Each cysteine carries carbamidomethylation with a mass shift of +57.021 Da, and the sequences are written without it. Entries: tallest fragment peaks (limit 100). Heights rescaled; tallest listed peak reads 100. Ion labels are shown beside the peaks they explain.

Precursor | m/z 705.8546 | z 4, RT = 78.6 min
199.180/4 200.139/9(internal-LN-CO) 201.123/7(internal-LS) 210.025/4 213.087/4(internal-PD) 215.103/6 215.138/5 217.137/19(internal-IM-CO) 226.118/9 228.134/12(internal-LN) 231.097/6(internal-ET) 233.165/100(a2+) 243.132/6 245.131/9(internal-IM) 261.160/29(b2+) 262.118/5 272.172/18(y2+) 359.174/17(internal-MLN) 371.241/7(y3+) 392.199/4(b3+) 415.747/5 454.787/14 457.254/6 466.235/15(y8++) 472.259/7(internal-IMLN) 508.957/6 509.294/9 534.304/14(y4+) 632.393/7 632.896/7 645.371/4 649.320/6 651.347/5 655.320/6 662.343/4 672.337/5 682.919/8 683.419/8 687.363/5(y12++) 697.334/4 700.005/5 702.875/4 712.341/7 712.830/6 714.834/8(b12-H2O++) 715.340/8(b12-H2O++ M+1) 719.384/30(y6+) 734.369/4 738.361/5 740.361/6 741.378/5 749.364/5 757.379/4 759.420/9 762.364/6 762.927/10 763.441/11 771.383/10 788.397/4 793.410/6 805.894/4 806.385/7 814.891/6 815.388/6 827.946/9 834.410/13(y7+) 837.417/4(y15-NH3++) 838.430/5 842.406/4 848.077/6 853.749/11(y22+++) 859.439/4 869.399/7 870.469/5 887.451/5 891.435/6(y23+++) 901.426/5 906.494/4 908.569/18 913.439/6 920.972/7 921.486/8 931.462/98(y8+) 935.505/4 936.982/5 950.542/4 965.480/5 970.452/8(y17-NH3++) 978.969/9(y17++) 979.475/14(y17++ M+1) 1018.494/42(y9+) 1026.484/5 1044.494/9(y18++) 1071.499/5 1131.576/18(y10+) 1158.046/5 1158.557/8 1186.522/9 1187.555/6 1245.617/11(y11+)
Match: FIMLNLMHETTDKNLSPDGQYVPR selected as M+1 (probable)
Modified residues: none
Formula: C124H195N33O38S2
Share of listed intensity explained: 58%
Bond coverage: 15 of 23
Protein match: Anterior gradient protein 3 (AGR3, Q8TD06)
Position in protein: 95-118
Species: Homo sapiens

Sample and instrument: Material from Homo sapiens was analysed. Experimental condition: material: lung tissue; clinical group: adjacent non-malignant lung tissue; method: nanoLC-MS/MS, Q Exactive Plus, data-dependent, label-free. Digestion of the proteins employed trypsin. How were the ions fragmented? By HCD.